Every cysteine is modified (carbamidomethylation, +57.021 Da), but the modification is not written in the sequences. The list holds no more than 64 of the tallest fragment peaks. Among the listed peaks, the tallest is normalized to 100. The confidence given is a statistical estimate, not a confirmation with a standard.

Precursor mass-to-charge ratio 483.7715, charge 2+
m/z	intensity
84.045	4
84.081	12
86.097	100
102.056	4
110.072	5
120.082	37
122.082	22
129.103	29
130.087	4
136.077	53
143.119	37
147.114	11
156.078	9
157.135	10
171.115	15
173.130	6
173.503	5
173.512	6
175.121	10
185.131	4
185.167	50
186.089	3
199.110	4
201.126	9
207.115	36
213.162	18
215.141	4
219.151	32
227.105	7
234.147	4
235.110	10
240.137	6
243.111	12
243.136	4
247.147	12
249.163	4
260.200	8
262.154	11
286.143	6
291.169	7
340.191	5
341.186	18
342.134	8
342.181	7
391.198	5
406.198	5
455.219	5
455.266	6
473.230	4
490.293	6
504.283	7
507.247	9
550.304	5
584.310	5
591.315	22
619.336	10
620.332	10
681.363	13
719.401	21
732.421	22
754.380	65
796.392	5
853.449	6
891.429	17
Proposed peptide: LVYSIESR
Assignment confidence: 99%
Other candidates: none found
Modified residues: none | Formula: C43H71N11O14 | Precursor error: +10.6 ppm | Explained intensity: 39% | Bonds covered: 7 of 7 | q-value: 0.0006 | Protein: Mitochondrial oxaloacetate transport protein (OAC1, P32332) | Residues: 312-319 | Species: Saccharomyces cerevisiae | Stretches of unproven order: none
What each peak is:
84.045	4	immonium E-H2O
84.081	12	unassigned
86.097	100	immonium L/I
102.056	4	immonium E
110.072	5	unassigned
120.082	37	unassigned
122.082	22	unassigned
129.103	29	unassigned
130.087	4	unassigned
136.077	53	immonium Y
143.119	37	unassigned
147.114	11	unassigned
156.078	9	unassigned
157.135	10	unassigned
171.115	15	unassigned
173.130	6	unassigned
173.503	5	unassigned
173.512	6	unassigned
175.121	10	y1
185.131	4	unassigned
185.167	50	a2
186.089	3	unassigned
199.110	4	unassigned
201.126	9	unassigned
207.115	36	unassigned
213.162	18	b2
215.141	4	unassigned
219.151	32	unassigned
227.105	7	unassigned
234.147	4	unassigned
235.110	10	unassigned
240.137	6	unassigned
243.111	12	unassigned
243.136	4	unassigned
247.147	12	unassigned
249.163	4	unassigned
260.200	8	unassigned
262.154	11	y2
286.143	6	unassigned
291.169	7	unassigned
340.191	5	unassigned
341.186	18	unassigned
342.134	8	unassigned
342.181	7	unassigned
391.198	5	y3
406.198	5	unassigned
455.219	5	unassigned
455.266	6	unassigned
473.230	4	unassigned
490.293	6	unassigned
504.283	7	y4
507.247	9	unassigned
550.304	5	unassigned
584.310	5	unassigned
591.315	22	y5
619.336	10	unassigned
620.332	10	unassigned
681.363	13	unassigned
719.401	21	unassigned
732.421	22	unassigned
754.380	65	y6
796.392	5	unassigned
853.449	6	y7
891.429	17	unassigned
Apparently also in the isolation window: FVVLTDGSK (2+), giving y1 147.114, y2 234.147, b2 247.147, y3 291.169, y4 406.198, y5 507.247, y6 620.332, y7 719.401

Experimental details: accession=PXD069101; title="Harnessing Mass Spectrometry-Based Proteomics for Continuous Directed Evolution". Species: Saccharomyces cerevisiae. Yeast OrthoRep populations carrying the Arabidopsis methionine synthases AtMS1 or AtMS2 were continuously evolved under rising selenomethionine in methionine-free medium. Label-free untargeted proteomics compared evolved with unevolved (starter) populations of each enzyme to assess target enzyme abundance and host methionine metabolic adaptation. For digestion, trypsin was used. Peptide fragmentation: HCD.